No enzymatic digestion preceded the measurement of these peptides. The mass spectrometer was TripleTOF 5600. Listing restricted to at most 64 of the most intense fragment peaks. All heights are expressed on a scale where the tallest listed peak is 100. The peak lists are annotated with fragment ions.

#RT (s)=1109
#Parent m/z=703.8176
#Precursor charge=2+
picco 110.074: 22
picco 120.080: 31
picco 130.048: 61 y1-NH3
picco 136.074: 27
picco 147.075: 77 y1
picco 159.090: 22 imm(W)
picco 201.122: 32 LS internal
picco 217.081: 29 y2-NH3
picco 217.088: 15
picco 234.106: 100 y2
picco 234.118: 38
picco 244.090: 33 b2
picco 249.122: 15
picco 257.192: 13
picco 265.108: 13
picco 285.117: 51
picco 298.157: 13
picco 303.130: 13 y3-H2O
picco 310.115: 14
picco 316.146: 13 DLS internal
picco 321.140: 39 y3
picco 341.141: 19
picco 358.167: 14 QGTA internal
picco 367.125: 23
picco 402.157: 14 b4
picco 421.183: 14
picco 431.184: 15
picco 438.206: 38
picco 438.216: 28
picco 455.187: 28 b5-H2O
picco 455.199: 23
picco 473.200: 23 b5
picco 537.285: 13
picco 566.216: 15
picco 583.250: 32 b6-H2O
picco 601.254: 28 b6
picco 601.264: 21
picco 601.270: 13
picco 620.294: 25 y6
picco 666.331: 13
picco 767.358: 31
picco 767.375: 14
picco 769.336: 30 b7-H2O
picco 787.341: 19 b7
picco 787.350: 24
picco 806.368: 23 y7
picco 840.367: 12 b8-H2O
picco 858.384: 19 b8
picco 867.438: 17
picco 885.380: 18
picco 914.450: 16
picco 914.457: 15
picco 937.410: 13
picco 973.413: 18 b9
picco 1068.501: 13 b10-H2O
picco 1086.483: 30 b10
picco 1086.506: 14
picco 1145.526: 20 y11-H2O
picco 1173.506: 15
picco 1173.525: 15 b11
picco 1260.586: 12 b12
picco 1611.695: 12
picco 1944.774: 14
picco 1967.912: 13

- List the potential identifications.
  - DQGTAQWADLSSQ - 0.99

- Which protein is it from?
  Ubiquitin-like modifier-activating enzyme 1 (UBA1, P22314), residues 103 to 115.